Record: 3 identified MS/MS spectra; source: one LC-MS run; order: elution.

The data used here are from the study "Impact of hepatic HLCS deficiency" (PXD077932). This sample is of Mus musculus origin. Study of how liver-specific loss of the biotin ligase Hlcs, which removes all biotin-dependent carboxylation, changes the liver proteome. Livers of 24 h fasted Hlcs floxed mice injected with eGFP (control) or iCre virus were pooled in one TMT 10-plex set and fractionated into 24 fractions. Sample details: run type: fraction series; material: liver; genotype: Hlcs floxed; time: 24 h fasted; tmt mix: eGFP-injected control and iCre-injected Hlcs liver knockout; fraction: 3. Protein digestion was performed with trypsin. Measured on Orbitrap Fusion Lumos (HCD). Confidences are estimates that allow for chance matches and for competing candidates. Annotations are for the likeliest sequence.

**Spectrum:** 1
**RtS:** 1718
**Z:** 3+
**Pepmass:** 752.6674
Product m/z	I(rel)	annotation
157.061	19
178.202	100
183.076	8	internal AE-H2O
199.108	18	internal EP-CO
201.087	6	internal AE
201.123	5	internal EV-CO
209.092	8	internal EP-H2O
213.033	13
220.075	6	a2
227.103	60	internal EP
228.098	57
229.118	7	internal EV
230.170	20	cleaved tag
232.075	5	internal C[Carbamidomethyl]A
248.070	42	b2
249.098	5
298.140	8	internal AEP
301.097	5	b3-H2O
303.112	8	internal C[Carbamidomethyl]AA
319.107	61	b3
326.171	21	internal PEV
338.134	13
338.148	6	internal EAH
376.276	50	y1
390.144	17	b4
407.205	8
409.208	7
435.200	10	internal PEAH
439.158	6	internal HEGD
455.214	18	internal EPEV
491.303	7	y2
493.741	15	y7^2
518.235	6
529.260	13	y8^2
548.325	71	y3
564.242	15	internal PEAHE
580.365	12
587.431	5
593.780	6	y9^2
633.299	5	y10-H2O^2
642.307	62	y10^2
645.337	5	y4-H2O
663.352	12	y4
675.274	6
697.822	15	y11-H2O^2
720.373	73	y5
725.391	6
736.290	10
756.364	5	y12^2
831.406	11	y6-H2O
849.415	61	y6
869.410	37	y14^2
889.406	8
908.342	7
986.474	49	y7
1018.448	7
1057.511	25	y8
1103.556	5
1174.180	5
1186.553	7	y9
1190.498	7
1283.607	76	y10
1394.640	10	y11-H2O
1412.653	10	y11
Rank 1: SC[Carbamidomethyl]AAEPEVEPEAHEGDGDK[TMT6plex]
Confidence: secure, 99%
Also possible: none close
Intensity explained: 76%; From protein: Hepatoma-derived growth factor (Hdgf, P51859); Order not fixed by the main ion series: S1-C2, P6-E7

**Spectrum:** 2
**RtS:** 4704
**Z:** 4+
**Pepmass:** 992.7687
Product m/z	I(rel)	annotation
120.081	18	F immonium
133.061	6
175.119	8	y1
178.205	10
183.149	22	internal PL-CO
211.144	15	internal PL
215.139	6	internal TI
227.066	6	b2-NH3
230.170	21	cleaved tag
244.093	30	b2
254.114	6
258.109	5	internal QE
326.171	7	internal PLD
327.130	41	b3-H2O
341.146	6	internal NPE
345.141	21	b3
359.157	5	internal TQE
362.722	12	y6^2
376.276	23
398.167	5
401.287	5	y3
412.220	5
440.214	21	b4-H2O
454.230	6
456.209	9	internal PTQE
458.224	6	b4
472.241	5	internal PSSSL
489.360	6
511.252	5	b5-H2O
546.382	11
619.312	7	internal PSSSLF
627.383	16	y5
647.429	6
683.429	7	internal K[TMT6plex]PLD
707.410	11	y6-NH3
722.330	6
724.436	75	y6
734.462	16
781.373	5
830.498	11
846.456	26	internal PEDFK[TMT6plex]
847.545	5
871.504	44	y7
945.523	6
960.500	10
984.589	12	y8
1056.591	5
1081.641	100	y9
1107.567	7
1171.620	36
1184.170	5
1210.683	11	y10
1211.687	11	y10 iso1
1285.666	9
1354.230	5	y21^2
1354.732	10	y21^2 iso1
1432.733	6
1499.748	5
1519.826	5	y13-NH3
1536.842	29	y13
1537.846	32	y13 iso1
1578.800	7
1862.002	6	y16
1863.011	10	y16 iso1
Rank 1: DQTIAPSSSLFNPEDFK[TMT6plex]PLDPTQEPIFPPELLR
Confidence: probable, 90%
Also possible: none close
Intensity explained: 76%; From protein: Xanthine dehydrogenase/oxidase (Xdh, Q00519); Order not fixed by the main ion series: D1-Q2, A5-N12, P13-K17, P18-D20, P21-Q23, P29-E30

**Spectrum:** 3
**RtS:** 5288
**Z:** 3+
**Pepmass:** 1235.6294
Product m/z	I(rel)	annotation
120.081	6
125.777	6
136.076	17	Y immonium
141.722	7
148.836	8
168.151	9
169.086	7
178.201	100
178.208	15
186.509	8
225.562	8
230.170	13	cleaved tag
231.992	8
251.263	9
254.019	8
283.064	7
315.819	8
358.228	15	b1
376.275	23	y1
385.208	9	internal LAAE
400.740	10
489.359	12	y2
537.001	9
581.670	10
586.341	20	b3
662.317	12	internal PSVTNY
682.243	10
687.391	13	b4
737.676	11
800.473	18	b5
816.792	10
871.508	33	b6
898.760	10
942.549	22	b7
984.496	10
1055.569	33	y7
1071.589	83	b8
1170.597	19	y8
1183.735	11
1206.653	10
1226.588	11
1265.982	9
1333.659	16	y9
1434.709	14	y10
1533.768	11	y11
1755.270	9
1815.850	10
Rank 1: [TMT6plex]-QIDTLAAEYPSVTNYLYVTYN[Deamidated]GQEHDIK[TMT6plex]
Confidence: secure, 99%
Also possible: none close
Intensity explained: 52%; From protein: Carbamoyl-phosphate synthase [ammonia], mitochondrial (Cps1, Q8C196); Order not fixed by the main ion series: I2-D3, Y9-Y17, G22-D26